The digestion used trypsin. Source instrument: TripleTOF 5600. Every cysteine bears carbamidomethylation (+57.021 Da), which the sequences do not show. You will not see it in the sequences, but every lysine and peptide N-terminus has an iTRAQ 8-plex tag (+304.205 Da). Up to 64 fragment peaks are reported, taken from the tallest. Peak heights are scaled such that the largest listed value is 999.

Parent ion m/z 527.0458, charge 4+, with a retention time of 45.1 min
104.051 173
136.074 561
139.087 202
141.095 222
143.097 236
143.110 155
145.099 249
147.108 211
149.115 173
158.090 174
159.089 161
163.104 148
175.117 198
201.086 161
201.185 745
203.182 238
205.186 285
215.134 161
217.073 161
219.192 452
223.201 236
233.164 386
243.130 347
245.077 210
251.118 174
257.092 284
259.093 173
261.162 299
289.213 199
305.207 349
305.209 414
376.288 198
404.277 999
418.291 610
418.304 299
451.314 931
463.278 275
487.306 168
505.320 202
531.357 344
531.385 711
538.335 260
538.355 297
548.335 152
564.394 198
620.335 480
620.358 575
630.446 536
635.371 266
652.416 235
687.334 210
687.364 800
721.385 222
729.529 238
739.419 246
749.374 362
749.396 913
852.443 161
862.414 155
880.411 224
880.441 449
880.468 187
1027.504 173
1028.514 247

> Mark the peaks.
104.051 immonium M; 261.162 y2-17^2+; 305.209 whole tag; 376.288 a1; 404.277 b1; 451.314 y1; 505.320 b2; 538.355 y2; 620.358 b3; 635.371 y3-17; 749.396 b4; 852.443 a5; 862.414 b5-18; 880.441 b5; 1027.504 b6

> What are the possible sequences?
VTDEMFLEALNSK, 0.90

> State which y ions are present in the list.
y1 and y2.

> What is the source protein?
Unconventional myosin-Id (MYO1E, A0ABI7Y7B4), residues 522 to 534.

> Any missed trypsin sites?
Count: 0.